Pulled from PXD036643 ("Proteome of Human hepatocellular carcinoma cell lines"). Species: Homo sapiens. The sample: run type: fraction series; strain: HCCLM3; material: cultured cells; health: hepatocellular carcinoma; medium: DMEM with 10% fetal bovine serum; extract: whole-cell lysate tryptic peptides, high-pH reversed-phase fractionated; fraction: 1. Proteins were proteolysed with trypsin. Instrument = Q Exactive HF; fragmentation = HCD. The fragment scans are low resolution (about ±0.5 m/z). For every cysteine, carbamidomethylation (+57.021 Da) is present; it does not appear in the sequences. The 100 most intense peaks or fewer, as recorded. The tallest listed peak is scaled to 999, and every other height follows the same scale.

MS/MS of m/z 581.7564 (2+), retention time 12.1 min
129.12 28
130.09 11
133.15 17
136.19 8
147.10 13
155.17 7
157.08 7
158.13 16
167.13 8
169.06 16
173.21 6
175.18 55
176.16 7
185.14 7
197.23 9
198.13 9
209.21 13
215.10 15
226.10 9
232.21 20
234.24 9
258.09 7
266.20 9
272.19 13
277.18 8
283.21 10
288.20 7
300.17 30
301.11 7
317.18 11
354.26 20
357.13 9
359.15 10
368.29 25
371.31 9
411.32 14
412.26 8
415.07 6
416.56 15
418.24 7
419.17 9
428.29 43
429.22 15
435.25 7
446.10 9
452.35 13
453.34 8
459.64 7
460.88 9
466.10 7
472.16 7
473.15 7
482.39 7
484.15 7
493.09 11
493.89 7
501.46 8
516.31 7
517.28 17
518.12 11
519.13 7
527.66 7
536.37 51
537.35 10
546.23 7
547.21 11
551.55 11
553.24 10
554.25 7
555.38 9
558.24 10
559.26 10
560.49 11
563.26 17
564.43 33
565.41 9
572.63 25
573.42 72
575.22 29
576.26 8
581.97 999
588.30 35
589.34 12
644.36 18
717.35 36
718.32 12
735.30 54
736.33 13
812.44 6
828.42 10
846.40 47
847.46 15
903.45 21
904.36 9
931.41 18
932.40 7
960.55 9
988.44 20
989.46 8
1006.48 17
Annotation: 175.18 is y(1), 232.21 is y(2), 428.29 is y(4), 588.30 is y(5), 717.35 is y(6), 846.40 is y(7), 317.18 is b(2), 575.22 is b(4), 735.30 is b(5), 368.29 is b(5)++, 931.41 is b(7), 988.44 is b(8), 158.13 is y(1)-NH3, 828.42 is y(7)-H2O, 300.17 is b(2)-NH3, 558.24 is b(4)-NH3, 133.15 is a(1), 418.24 is a(3), 572.63 is parent-H2O++, 576.26 is b(4) 13C, 589.34 is y(5) 13C, 718.32 is y(6) 13C, 736.33 is b(5) 13C, 847.46 is y(7) 13C, 932.40 is b(7) 13C, 989.46 is b(8) 13C
Ranked matches:
1. CREECPVGR: near certain, 99%
Modifications: only the fixed ones | Calculated monoisotopic mass: 1161.5019 Da | Error: -3.1 ppm | Bond coverage: 6 of 8 | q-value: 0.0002 | Protein match: Platelet endothelial aggregation receptor 1 (PEAR1, Q5VY43) | Residues: 302-310 | Protein's organism: Homo sapiens | Precursor neutral mass: 1161.498 Da | Order taken from the database: C1-R2, P6-V7